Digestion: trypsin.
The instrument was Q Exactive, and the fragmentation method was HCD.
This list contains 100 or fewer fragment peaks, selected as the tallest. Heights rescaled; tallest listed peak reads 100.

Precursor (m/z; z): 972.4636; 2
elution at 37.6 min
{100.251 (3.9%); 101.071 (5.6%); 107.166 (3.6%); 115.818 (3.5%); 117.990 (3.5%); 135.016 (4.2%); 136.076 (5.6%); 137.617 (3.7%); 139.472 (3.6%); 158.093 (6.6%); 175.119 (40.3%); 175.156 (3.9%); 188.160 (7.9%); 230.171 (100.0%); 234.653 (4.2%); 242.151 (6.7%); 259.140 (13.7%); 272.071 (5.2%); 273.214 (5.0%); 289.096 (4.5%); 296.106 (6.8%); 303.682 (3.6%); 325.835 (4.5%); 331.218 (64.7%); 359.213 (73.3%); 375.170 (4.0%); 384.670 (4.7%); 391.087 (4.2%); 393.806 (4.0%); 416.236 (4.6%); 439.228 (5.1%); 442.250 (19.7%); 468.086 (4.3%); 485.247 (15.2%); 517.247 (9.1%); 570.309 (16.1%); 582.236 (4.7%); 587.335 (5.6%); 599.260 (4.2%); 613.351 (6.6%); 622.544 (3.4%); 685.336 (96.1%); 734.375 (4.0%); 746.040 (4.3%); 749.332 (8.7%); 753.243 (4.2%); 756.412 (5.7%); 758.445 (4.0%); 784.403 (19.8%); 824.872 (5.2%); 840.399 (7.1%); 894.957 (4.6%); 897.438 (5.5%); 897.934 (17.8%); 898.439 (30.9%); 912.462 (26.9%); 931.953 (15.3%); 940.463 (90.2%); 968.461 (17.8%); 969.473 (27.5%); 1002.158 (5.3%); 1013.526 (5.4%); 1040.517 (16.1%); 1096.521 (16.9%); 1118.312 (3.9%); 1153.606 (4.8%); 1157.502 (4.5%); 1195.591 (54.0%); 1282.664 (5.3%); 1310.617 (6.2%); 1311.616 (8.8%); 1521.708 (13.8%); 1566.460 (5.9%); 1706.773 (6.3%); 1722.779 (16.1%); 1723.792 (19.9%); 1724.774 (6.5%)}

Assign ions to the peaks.
175.119 y1
439.228 y3
599.260 y4
840.399 y6
968.461 y8
1096.521 y9
1195.591 y10
1310.617 y11
359.213 b1
749.332 b4
158.093 y1-NH3
259.140 y2-NH3
582.236 y4-NH3
1521.708 y13-CH4SO
442.250 b2-CH4SO
570.309 b3-CH4SO
685.336 b4-CH4SO
784.403 b5-CH4SO
912.462 b6-CH4SO
1040.517 b8-CH4SO
1153.606 b9-CH4SO
331.218 a1
940.463 prec-CH4SO++
242.151 internal-GAL
101.071 imm Q
136.076 imm Y
230.171 whole tag
1311.616 y11 isotope

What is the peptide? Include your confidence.
1. (tmt)-EM(ox)QDVQGALQC(cam)YTR	high

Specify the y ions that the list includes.
y1, y3, y4, y6, y8, y9, y10 and y11.

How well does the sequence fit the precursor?
Calculated m/z 972.4613 implies an error of +2.4 ppm.